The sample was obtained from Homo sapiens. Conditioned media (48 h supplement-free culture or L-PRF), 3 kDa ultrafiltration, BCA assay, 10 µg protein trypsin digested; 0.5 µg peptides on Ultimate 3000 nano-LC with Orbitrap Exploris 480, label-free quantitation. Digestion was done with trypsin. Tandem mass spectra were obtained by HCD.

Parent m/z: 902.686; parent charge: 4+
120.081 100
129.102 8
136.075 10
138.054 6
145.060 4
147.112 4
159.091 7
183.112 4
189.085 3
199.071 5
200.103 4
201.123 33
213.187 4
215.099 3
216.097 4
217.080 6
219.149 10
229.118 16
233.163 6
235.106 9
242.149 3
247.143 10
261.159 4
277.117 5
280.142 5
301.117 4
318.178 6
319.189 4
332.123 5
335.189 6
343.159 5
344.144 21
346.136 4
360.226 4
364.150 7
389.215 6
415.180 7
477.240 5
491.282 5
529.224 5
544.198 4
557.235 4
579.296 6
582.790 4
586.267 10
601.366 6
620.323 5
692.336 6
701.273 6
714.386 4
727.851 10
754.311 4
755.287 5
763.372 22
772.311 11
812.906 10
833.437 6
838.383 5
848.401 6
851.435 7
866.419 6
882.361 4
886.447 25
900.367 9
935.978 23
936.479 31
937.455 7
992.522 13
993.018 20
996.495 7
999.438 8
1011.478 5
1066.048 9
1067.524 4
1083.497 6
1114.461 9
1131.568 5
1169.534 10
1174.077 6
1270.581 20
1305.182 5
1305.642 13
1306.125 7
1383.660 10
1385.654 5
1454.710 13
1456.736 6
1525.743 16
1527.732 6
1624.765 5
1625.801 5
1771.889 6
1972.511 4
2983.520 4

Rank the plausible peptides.
DLDANGDAQVDFSEFIVFVAAITSAC(cam)HKYFEK
Est. probability: 0.99

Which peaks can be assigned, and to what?
120.081: immonium F
129.102: y1-18
136.075: immonium Y
147.112: y1
189.085: int(TS)
199.071: int(SE-18)
200.103: int(AQ)
201.123: a2
217.080: int(SE)
219.149: int(VF-28)
229.118: b2
233.163: int(FI-28)
235.106: int(FS)
242.149: int(VAA)
247.143: int(VF)
261.159: int(FI)
277.117: int(EF)
318.178: int(FVA)
343.159: int(QVD)
344.144: b3
346.136: int(FSE-18)
360.226: int(FIV)
364.150: int(FSE)
389.215: int(FVAA)
415.180: b4
529.224: b5
692.336: y11^2+
701.273: b7
714.386: y5
727.851: y12^2+
754.311: b8-18
755.287: b8-17
763.372: y13^2+
772.311: b8
812.906: y14^2+
833.437: y6-18
851.435: y6
882.361: b9-18
886.447: y15^2+
900.367: b9
935.978: y16^2+
936.479: y16^2+ 13C
992.522: y17^2+
993.018: y17^2+ 13C
999.438: b10
1011.478: y7
1066.048: y18^2+
1114.461: b11
1169.534: y9
1174.077: y20^2+
1270.581: y10
1383.660: y11
1454.710: y12
1525.743: y13
1771.889: y15

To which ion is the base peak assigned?
Peak m/z 120.081 -> immonium F: the immonium ion of phenylalanine.

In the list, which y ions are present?
y1, y5, y6, y7, y9, y10, y11, y12, y13, y14, y15, y16, y17, y18 and y20.

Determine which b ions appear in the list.
b2, b3, b4, b5, b7, b8, b9, b10 and b11.

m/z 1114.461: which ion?
Identity of m/z 1114.461: b11 - the first 11 residues (DLDANGDAQVD), charge 1+.